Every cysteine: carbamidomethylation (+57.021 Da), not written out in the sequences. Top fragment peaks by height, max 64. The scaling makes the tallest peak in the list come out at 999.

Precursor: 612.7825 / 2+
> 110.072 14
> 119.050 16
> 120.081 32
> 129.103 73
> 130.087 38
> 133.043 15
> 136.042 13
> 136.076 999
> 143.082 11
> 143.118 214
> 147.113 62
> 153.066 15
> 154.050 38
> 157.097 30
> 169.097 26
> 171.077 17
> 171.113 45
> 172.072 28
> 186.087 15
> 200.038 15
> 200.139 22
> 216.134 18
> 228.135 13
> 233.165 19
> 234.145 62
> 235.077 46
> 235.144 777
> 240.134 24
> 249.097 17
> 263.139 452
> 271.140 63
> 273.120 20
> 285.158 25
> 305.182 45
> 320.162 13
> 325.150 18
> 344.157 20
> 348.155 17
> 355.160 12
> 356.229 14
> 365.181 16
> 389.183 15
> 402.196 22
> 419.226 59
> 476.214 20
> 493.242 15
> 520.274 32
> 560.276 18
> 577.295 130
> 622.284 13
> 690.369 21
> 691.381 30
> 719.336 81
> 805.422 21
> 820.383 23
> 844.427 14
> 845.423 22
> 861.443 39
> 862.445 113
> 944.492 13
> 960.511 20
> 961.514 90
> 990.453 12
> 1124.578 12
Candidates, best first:
#1 GISM(ox)TPEQW(diox)K | 40%
Annotation:
- 147.113: y1
- 365.181: y2
- 493.242: y3
- 622.284: y4
- 719.336: y5
- 820.383: y6
- 171.113: b2
- 129.103: y1-18
- 130.087: y1-17
- 348.155: y2-17
- 476.214: y3-17
- 990.453: y8-64
- 240.134: b3-18
- 143.118: a2

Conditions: The study's record names Spodoptera frugiperda and Trichoplusia ni. Experimental condition: strain: Sf21; material: cells; extract: tryptic peptides, high pH reversed-phase prefractionated; method: MaxQuant Andromeda peak list, HCD FTMS. The protease here was trypsin. The software merged each recognised isotope cluster into one peak at charge 1.